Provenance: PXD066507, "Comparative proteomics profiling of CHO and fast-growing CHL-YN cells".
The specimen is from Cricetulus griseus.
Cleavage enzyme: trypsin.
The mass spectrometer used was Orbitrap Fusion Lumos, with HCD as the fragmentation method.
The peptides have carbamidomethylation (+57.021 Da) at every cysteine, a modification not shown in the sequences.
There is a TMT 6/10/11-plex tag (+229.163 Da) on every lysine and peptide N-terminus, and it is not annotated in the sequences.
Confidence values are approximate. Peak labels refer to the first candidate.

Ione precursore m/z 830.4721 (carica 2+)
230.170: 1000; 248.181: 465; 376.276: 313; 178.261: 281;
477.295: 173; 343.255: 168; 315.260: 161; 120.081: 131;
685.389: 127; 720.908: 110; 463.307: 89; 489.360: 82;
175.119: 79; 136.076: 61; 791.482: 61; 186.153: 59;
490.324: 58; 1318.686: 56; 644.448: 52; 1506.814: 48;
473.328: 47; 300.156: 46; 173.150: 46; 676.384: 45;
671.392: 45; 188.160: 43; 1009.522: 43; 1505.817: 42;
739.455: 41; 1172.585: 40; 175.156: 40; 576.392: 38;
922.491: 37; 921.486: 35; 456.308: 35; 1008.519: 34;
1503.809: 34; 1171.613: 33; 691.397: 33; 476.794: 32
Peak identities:
- y1+ +K, 376.276
- y2+ +L, 489.360
- y4+ +SY, 739.455
- b1+ +I, 343.255
- b2+ +F, 490.324
- b4+ +SN, 691.397
- b6+ +TE, 921.486
- b7+ +S, 1008.519
- a1+, 315.260
- F immonium, 120.081
- Y immonium, 136.076
- whole tag, 230.170
- b6+ iso1, 922.491
- b7+ iso1, 1009.522
Leading candidate: IFSNTESYLK
How sure: confident
Monoisotopic mass: 1658.9285 Da; Error: +0.7 ppm; Bond coverage: 7 of 9; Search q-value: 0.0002; Neutral mass: 1658.930 Da; Order taken from the database: S3-N4, T5-E6